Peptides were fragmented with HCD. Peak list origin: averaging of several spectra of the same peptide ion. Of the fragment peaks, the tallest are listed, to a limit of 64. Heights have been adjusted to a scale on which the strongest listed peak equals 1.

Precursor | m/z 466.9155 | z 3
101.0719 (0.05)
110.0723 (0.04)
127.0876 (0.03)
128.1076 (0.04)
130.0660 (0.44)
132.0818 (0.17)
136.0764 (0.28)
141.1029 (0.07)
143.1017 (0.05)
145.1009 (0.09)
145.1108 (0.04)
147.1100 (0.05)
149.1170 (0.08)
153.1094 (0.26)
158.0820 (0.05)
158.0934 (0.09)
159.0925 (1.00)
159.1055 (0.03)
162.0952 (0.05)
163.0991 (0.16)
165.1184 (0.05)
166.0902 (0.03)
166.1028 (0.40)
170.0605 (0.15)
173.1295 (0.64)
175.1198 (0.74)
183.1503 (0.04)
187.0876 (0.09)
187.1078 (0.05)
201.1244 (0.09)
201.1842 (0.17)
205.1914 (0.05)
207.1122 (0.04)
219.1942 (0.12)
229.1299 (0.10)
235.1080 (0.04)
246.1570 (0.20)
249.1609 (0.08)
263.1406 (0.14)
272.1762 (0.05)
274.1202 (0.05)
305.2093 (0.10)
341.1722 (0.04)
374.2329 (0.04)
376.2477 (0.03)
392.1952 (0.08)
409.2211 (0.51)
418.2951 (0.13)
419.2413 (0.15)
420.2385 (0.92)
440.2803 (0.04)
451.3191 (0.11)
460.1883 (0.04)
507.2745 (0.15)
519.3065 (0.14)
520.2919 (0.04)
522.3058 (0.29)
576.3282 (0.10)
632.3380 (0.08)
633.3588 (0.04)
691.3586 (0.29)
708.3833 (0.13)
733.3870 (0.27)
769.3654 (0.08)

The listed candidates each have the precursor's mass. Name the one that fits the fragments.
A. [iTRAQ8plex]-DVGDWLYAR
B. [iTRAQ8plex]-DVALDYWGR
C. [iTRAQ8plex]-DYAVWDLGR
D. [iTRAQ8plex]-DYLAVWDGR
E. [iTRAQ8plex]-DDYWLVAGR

Answer A: [iTRAQ8plex]-DVGDWLYAR. Totals of matched b and y ions: 9 for A, 3 for B, 2 for C, 3 for D and 2 for E.

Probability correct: 99%
Peak identities:
y1+ 175.1198
y2+ 246.1570
y3+ 409.2211
y4+ 522.3058
y5+ 708.3833
b1+ 420.2385
b2+ 519.3065
b3+ 576.3282
b4+ 691.3586
y1-NH3+ 158.0934
y2-NH3+ 229.1299
y3-NH3+ 392.1952
YA-CO internal 207.1122
YA internal 235.1080
immonium Y 136.0764
immonium W 159.0925
intact tag 305.2093